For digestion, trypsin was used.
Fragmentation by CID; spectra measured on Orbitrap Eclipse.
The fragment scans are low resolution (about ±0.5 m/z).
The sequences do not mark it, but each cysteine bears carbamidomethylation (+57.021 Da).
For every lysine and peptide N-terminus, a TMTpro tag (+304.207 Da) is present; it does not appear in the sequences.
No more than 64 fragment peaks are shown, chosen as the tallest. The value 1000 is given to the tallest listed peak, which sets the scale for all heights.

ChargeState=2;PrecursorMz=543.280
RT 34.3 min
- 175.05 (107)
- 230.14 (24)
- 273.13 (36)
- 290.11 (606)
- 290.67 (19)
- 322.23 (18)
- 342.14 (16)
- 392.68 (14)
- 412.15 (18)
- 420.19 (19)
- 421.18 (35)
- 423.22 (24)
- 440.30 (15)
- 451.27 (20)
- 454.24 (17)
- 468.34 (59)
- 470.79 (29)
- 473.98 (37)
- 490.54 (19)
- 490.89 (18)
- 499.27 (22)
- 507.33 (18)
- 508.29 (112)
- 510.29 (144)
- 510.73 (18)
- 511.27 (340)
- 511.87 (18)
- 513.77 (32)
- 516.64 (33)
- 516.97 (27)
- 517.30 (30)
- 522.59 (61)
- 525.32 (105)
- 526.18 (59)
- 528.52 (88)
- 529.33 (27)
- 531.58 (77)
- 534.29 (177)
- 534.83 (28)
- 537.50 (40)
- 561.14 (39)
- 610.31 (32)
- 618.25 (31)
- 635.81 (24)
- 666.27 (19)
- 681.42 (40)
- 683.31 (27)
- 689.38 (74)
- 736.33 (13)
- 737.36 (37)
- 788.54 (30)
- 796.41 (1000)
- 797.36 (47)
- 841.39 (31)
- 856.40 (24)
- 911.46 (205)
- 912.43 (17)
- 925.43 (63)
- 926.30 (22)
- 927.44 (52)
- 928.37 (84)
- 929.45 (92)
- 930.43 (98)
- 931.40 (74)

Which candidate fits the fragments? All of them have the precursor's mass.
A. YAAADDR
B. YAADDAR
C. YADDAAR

Choice A, YAAADDR.

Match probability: 95%
Ions assigned:
| m/z | ion |
|---|---|
| 175.05 | y(1) |
| 273.13 | y(2)-17 |
| 290.11 | y(2) |
| 440.30 | a(1) |
| 468.34 | b(1) |
| 511.27 | a(2) |
| 534.29 | precursor-18^2 |
| 610.31 | b(3) |
| 618.25 | y(6) |
| 681.42 | b(4) |
| 796.41 | b(5) |
| 797.36 | b(5) isotope |
| 911.46 | b(6) |
| 912.43 | b(6) isotope |